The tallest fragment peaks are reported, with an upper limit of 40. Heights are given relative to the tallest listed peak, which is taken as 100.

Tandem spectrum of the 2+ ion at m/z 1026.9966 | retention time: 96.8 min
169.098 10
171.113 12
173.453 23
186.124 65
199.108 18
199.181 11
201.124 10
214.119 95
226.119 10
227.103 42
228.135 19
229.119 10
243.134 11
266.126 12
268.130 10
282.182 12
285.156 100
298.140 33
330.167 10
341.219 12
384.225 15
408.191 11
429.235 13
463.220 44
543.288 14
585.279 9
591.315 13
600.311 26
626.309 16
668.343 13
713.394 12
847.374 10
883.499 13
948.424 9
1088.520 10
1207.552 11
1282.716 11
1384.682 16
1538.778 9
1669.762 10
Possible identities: {"NVAVFDTAFHQTMKPEAF": 0.90}
Formula: C94H137N23O27S
Precursor error: +0.6 ppm
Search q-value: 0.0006
From protein: Acetate kinase (ackA, Q8RED7)
Location: 144-161
Protein's organism: Fusobacterium nucleatum
Neutral mass: 2051.979 Da
Specificity: one end was not made by the enzyme
Order not shown by the fragments: N1-V2, F5-F9, H10-M13, P15-F18
Ions assigned:
y4: 463.220
y5: 591.315
y9: 1088.520
y14: 1669.762
b2: 214.119
b3: 285.156
b4: 384.225
b3-NH3: 268.130
a2: 186.124
internal VA: 171.113
internal PE-CO: 199.108
internal PE: 227.103
internal HQ: 266.126
internal PEA: 298.140

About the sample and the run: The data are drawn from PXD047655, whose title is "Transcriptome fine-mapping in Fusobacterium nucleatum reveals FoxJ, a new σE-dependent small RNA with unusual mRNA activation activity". The specimen is from Fusobacterium nucleatum subsp. nucleatum ATCC 23726. Sample details: strain: ATCC 23726; material: cells; genome: NZ_CP028109.1. The digesting enzyme was trypsin. MS/MS on Orbitrap Fusion, fragmentation by HCD.